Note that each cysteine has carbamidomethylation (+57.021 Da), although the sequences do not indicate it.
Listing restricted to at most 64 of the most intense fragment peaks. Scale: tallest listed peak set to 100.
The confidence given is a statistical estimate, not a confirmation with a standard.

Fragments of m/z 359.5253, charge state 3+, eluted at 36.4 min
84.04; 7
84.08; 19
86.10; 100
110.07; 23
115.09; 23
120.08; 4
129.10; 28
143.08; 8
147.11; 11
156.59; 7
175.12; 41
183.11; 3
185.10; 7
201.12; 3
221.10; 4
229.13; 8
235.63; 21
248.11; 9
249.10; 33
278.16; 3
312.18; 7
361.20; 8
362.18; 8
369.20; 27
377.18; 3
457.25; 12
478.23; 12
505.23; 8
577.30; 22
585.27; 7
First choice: QHLLDTGHR (confidence 99%)
Error: +1.7 ppm
Explained intensity: 64%
Bonds covered: 5 of 8
Protein's organism: Pseudomonas putida
Stretches of unproven order: Q1-L4
Explained peaks: 175.12: y_1 +R; 312.18: y_2 +H; 156.59: y_2++; 369.20: y_3 +G; 185.10: y_3++; 235.63: y_4++ +T; 585.27: y_5 +D; 248.11: b_2-H2O; 249.10: b_2-NH3; 361.20: b_3-H2O; 362.18: b_3-NH3; 84.04: immonium Q-NH3; 86.10: immonium L/I; 110.07: immonium H

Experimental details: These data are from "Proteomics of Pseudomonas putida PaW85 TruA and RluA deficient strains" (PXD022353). The sample was obtained from Pseudomonas putida KT2440. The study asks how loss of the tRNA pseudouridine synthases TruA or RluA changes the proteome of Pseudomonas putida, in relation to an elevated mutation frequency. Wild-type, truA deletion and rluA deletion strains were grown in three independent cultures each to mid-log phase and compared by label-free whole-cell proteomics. The sample: strain: PaW85 (KT2440 isogenic); material: whole cells; genotype: rluA deletion; medium: M9 glucose + casamino acids; time: mid-log phase. The digestion used trypsin. MS used: LTQ Orbitrap XL.